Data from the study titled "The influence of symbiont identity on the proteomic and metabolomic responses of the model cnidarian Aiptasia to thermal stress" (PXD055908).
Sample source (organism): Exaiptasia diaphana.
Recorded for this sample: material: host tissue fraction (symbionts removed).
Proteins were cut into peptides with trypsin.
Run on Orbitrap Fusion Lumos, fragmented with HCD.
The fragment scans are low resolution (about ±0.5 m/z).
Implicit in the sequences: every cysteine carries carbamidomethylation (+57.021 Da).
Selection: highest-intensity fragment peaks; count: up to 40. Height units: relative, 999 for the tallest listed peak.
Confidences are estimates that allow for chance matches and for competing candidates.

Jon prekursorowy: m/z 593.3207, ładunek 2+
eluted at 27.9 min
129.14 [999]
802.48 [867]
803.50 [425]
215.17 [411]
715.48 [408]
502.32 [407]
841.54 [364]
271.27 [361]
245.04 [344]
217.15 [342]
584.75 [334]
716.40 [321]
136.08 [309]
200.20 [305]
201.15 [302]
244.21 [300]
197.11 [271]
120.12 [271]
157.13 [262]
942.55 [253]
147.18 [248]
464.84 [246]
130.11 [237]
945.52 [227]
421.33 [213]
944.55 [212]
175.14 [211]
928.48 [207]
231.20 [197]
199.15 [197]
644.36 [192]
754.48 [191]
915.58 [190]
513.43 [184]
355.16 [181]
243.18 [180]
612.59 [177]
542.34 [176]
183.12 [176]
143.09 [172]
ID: GVNLSANLQNR [0.99]
Calculated monoisotopic mass: 1184.6262 Da
Error: +0.6 ppm
Share of listed intensity explained: 40%
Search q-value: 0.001
Protein: Dystrophin (A0A913YBN7)
Residues: 1891-1901
Observed mass: 1184.627 Da
Stretches of unproven order: G1-V2, N7-N10
Ion assignments:
a2	129.14
b2	157.13
y1	175.14
a3	243.18
b3	271.27
y4-17	513.43
b6	542.34
precursor-18^2	584.75
y5	644.36
y6	715.48
y7	802.48
y7 isotope	803.50
y8	915.58